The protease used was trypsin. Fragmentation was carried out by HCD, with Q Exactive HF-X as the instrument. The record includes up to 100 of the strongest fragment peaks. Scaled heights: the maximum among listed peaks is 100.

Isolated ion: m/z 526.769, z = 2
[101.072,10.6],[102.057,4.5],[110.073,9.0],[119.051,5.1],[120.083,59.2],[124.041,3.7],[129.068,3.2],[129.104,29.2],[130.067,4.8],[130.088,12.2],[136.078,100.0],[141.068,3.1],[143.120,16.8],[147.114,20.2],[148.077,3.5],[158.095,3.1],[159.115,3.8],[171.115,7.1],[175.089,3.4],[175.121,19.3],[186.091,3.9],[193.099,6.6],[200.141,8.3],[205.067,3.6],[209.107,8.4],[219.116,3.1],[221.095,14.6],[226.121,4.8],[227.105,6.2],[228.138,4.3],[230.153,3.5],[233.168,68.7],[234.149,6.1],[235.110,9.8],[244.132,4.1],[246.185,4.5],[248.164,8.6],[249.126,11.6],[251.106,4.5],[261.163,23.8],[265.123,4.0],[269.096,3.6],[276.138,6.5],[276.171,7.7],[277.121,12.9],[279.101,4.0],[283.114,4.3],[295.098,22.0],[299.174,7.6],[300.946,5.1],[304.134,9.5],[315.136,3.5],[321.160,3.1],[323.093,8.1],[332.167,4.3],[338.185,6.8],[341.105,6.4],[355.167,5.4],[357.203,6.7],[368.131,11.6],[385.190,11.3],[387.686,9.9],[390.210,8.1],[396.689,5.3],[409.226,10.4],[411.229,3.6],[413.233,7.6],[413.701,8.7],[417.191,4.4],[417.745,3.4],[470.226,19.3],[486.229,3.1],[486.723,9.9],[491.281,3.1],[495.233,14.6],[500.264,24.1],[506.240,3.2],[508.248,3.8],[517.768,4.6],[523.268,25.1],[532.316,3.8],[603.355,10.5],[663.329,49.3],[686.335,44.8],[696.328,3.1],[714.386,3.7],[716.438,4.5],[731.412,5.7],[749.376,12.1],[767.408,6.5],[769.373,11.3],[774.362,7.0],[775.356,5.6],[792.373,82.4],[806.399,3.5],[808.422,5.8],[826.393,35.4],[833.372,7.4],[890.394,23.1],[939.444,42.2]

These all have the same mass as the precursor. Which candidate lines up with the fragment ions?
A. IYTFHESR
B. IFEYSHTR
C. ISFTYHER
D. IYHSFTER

B, that is, IFEYSHTR. A count of matched b and y ions gives 3 for A, 12 for B, 4 for C and 4 for D.

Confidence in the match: almost certain
Ions assigned:
  136.08 immonium Y
  792.37 y6
  233.17 a2
  120.08 immonium F
  663.33 y5
  939.44 y7
  500.26 y4
  261.16 b2
  175.12 y1
  470.23 y7^2
  277.12 FE internal
  249.13 FE-28 internal
  387.69 y6-18^2
  110.07 immonium H
  390.21 b3
  276.17 y2
  413.23 y3
  774.36 y6-18
  396.69 y6^2
  517.77 precursor-18^2
  251.11 YS internal
  102.06 immonium E
  332.17 y5^2
  158.10 y1-17